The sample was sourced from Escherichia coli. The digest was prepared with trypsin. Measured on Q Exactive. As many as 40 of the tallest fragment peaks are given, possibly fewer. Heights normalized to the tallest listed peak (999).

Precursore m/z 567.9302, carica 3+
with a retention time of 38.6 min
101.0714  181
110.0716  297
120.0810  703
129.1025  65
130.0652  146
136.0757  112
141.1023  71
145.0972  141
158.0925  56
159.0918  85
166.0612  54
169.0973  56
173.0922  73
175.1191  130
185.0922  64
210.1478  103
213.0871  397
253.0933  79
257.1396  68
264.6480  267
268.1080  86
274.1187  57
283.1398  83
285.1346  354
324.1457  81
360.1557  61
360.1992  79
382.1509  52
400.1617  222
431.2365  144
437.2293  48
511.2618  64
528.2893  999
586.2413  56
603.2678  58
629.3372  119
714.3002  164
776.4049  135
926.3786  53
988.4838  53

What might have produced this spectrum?
FHDWQPDFTPANAR (99%)

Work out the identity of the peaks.
175.12	y1
360.20	y3
431.24	y4
528.29	y5
264.65	y5²⁺
629.34	y6
776.40	y7
988.48	y9
285.13	b2
400.16	b3
586.24	b4
714.30	b5
926.38	b7
158.09	y1-NH3
511.26	y5-NH3
382.15	b3-H2O
257.14	a2
141.10	PA-CO internal
169.10	PA internal
185.09	PD-CO internal
213.09	PD internal
253.09	HD internal
283.14	PAN internal
360.16	PDF internal
101.07	imm. Q
110.07	imm. H
120.08	imm. F
159.09	imm. W

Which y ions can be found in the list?
y1, y3, y4, y5, y6, y7 and y9.

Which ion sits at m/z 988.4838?
Ion y9 is the peak at m/z 988.4838: the last 9 residues (PDFTPANAR), charge 1+.

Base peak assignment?
That's y5 at m/z 528.2893, in other words the last 5 residues (PANAR), charge 1+.